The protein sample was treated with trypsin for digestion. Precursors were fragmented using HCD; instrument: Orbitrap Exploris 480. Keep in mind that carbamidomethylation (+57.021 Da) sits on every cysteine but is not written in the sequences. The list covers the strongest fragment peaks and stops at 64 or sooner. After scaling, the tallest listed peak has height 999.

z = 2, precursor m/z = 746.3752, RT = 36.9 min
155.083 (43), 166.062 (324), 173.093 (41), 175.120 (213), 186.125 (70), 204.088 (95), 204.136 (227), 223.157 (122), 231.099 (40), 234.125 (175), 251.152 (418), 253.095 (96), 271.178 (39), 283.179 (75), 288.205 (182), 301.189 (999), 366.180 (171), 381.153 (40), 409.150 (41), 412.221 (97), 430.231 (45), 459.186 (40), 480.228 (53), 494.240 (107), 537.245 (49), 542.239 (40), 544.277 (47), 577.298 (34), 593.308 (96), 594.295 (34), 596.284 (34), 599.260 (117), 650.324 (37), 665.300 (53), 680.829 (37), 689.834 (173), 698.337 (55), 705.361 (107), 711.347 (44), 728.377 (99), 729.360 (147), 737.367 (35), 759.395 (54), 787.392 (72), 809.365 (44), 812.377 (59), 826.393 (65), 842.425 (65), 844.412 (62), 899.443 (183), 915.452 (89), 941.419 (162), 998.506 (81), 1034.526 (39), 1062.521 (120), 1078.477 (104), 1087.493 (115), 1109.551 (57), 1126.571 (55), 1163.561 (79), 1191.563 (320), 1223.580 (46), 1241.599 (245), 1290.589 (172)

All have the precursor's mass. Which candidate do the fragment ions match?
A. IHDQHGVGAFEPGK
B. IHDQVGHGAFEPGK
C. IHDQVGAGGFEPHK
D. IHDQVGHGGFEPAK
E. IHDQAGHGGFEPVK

The answer is IHDQVGHGAFEPGK, option B.

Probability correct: 99%
Peak assignments:
ion	m/z
internal PG	155.083
y(2)-H2O	186.125
y(2)	204.136
a(2)	223.157
b(2)	251.152
internal HD	253.095
y(3)-H2O	283.179
y(3)	301.189
b(3)	366.180
internal HDQ	381.153
y(4)-H2O	412.221
y(4)	430.231
b(4)	494.240
y(5)	577.298
b(5)	593.308
b(11)++	596.284
b(6)	650.324
y(13)-H2O++	680.829
y(13)++	689.834
y(7)	705.361
precursor-H2O++	737.367
a(7)	759.395
b(7)	787.392
b(8)-H2O	826.393
y(8)	842.425
b(8)	844.412
y(9)	899.443
b(9)	915.452
y(10)	998.506
a(10)	1034.526
b(10)	1062.521
y(11)-NH3	1109.551
y(11)	1126.571
a(11)	1163.561
b(11)	1191.563
y(12)-H2O	1223.580
y(12)	1241.599